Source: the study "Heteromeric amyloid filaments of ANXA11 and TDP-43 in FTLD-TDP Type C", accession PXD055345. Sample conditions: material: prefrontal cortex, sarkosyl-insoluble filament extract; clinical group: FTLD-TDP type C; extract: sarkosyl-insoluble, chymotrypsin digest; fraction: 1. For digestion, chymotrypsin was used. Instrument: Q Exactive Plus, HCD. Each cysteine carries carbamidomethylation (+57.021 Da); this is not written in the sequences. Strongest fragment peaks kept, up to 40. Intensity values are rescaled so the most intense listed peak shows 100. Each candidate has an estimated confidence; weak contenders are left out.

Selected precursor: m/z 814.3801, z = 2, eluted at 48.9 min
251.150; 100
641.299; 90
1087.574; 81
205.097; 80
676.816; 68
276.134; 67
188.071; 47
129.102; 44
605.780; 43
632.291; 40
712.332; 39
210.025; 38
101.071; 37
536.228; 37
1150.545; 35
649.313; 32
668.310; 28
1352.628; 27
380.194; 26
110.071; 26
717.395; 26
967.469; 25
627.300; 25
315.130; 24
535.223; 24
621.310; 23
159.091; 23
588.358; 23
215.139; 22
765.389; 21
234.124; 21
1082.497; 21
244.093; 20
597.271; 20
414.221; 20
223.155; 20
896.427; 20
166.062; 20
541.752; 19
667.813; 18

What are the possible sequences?
1) LHEGKAEMADQAAAW (0.99)

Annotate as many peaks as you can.
101.071 imm Q; 110.071 imm H; 159.091 imm W; 205.097 y(1); 223.155 a(2); 244.093 DQ internal; 251.150 b(2); 276.134 y(2); 315.130 ADQ internal; 380.194 b(3); 541.752 b(10)++; 597.271 b(11)-NH3++; 605.780 b(11)++; 632.291 b(12)-H2O++; 641.299 b(12)++; 667.813 b(13)-H2O++; 668.310 b(13)-NH3++; 676.816 b(13)++; 712.332 b(14)++; 765.389 b(7); 896.427 b(8); 967.469 b(9); 1082.497 b(10); 1352.628 b(13)